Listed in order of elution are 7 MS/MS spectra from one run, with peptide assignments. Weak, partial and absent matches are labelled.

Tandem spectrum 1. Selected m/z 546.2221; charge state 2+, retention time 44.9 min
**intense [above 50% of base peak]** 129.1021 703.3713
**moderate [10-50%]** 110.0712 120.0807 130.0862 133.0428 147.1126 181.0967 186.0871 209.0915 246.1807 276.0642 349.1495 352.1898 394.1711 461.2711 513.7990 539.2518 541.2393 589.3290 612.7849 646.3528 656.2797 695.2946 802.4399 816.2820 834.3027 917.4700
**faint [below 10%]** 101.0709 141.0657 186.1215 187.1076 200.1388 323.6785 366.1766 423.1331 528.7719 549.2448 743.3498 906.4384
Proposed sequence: QFC(+57.02)GYC(+57.02)TR, probability 0.90
Modified residues: carbamidomethylation on C3 and carbamidomethylation on C6; Elemental formula: C45H66N14O14S2; Measured neutral mass: 1090.430 Da; Stretches of unproven order: Q1-C3, G4-C6, T7-R8
Assigned peaks: 101.0709 a1, 120.0807 imm F, 133.0428 imm C(cam), 656.2797 y5, 816.2820 b6
Probable co-eluting peptide: EPANFC(+57.02)DVGGGAGKEK, 3+, precursor 545.92. Ions: 147.1126 y1, 461.2711 y4, 589.3290 y6, 646.3528 y7, 703.3713 y8, 802.4399 y9, 834.3027 b7, 917.4700 y10

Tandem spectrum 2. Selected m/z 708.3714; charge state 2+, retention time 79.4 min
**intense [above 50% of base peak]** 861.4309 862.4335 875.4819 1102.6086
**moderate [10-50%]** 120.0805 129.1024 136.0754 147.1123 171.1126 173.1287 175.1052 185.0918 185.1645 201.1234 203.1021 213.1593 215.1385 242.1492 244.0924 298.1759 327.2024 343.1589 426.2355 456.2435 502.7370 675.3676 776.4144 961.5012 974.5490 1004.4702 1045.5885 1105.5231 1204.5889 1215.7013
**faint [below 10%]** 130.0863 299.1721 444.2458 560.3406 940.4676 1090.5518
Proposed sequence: IVNEVPNC(+57.02)VMLK, probability 0.90
Modified residues: carbamidomethylation on C8; Elemental formula: C61H106N16O18S2; Measured neutral mass: 1414.728 Da; Stretches of unproven order: I1-V2, P6-L11
Assigned peaks: 129.1024 y1-18, 130.0863 y1-17, 147.1123 y1, 185.1645 a2, 213.1593 b2, 327.2024 b3, 456.2435 b4, 861.4309 y7

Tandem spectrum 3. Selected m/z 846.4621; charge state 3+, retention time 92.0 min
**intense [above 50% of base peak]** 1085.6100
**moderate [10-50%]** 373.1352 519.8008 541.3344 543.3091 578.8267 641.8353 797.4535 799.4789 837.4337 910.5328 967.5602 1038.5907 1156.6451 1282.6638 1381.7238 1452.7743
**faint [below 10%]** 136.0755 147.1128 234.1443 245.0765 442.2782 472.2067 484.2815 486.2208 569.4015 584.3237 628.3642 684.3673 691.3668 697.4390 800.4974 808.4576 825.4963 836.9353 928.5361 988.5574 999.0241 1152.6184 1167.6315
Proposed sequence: DTRPITLIGAEDVAPYQRPPLSK, probability 0.50 or DTRPITLLGAEDVAPYQRPPLSK, probability 0.50
Measured neutral mass: 2536.364 Da
Assigned peaks under the best match: 136.0755 imm Y, 147.1128 y1, 234.1443 y2, 245.0765 internal-ED, 373.1352 internal-GAED, 484.2815 b9^2+, 519.8008 b10^2+, 541.3344 y5, 543.3091 y9^2+, 578.8267 y10^2+, 584.3237 b11^2+, 628.3642 y11^2+, 641.8353 b12^2+, 684.3673 b6, 691.3668 b13^2+, 697.4390 y6, 797.4535 b7, 808.4576 y7-17, 825.4963 y7, 910.5328 b8, 967.5602 b9, 988.5574 y8, 999.0241 b18^2+, 1038.5907 b10, 1085.6100 y9, 1152.6184 b21^2+, 1156.6451 y10, 1167.6315 b11, 1282.6638 b12, 1381.7238 b13, 1452.7743 b14

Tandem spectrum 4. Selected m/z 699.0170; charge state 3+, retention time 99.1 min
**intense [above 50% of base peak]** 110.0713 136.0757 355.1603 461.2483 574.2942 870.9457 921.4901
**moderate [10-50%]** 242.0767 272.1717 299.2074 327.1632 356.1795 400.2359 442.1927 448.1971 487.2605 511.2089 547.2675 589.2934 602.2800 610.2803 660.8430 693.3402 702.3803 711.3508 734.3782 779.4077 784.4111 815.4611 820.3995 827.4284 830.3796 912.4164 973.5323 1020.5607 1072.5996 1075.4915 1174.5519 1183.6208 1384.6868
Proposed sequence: (-17.03)-QRPDPAFHEAALFGAISER, probability 0.60 or another sequence or form, probability 0.40
Measured neutral mass: 2094.029 Da
Assigned peaks: 110.0713 imm H, 487.2605 y4-17, 602.2800 b11^2+, 693.3402 p-17^3+, 779.4077 y7
Probable co-eluting peptide: AVGVVSALLSPETR, 2+, precursor 699.90. Ions: 589.2934 y5, 702.3803 y6, 815.4611 y7, 973.5323 y9, 1072.5996 y10

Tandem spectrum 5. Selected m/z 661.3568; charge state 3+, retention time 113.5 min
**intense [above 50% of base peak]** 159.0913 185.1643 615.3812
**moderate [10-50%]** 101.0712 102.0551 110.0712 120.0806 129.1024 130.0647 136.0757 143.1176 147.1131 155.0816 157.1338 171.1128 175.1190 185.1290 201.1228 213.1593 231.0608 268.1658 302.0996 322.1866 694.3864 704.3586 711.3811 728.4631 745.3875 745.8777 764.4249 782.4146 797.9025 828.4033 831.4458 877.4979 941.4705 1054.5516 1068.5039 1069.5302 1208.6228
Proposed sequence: VIHDFVAGNDWIANLAVK, probability 0.90
Modified residues: none; Elemental formula: C92H140N24O25; Measured neutral mass: 1981.049 Da; Stretches of unproven order: V1-I2, H3-V6, G8-D10, A13-V17
Assigned peaks: 110.0712 imm H, 120.0806 imm F, 129.1024 y1-18, 143.1176 internal-VA-28, 147.1131 y1, 157.1338 internal-IA-28, 159.0913 imm W, 171.1128 internal-VA, 185.1290 internal-IA, 185.1643 a2, 213.1593 b2, 615.3812 y6, 711.3811 b6, 728.4631 y7, 782.4146 b7, 1068.5039 b10

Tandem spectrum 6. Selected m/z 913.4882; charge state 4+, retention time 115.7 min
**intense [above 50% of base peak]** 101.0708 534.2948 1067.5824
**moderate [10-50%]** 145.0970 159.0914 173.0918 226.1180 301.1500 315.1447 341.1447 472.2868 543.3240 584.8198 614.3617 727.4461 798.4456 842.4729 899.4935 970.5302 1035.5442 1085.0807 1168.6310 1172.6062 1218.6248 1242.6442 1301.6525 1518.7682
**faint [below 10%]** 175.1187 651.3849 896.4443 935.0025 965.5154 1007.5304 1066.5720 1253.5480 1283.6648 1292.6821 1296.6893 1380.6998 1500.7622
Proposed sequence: TAQPIITFHDGHSIPQVGLGVWQTPQDIAAPTVR, probability 0.90
Modified residues: none; Elemental formula: C165H256N46O48; Measured neutral mass: 3649.924 Da; Stretches of unproven order: T1-A2, P4-I14, P15-G20, P31-V33
Assigned peaks: 101.0708 imm Q, 145.0970 a2, 159.0914 imm W, 173.0918 b2, 175.1187 y1, 226.1180 internal-QP, 301.1500 b3, 315.1447 internal-WQ, 341.1447 internal-PQD, 472.2868 y4, 534.2948 y10^2+, 543.3240 y5, 584.8198 y11^2+, 614.3617 y6, 727.4461 y7, 842.4729 y8, 970.5302 y9, 1035.5442 b20^2+, 1067.5824 y10, 1085.0807 b21^2+, 1168.6310 y11, 1283.6648 b24-18^2+, 1296.6893 y12, 1500.7622 b14-18, 1518.7682 b14

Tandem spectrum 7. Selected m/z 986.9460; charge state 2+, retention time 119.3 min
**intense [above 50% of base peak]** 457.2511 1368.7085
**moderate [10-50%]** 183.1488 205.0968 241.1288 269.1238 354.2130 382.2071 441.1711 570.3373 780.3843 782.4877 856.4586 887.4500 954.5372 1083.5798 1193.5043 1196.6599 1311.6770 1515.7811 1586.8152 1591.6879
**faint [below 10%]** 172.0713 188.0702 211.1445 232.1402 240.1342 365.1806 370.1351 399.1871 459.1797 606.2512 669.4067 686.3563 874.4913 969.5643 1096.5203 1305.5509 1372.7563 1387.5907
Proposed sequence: GNPLPATEPWASM(+15.99)GNTGAW, probability 0.90
Modified residues: oxidation on M13; Elemental formula: C87H125N23O28S; Measured neutral mass: 1971.877 Da; Stretches of unproven order: G1-N2, P5-E8, P9-A18
Assigned peaks: 172.0713 b2, 205.0968 y1, 241.1288 a3, 269.1238 b3, 354.2130 a4, 365.1806 b4-17, 382.2071 b4, 399.1871 internal-PATE, 780.3843 b8, 1193.5043 y11, 1591.6879 y15
Probable co-eluting peptide: DGNTAFGDLEGDLVLPQGR, 2+, precursor 987.48. Ions: 232.1402 y2, 457.2511 y4, 459.1797 b5, 570.3373 y5, 606.2512 b6, 669.4067 y6, 782.4877 y7, 954.5372 y9, 1083.5798 y10, 1196.6599 y11, 1305.5509 b13, 1368.7085 y13, 1515.7811 y14, 1586.8152 y15

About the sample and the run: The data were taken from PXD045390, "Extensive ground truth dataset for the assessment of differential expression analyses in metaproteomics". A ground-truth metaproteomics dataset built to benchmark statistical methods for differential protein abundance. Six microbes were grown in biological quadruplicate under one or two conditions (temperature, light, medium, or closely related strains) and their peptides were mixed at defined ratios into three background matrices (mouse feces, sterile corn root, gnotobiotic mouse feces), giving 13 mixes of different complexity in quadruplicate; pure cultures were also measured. The proteins underwent trypsin digestion. The fragmentation method was HCD, and the measurements were made on Orbitrap Exploris 480.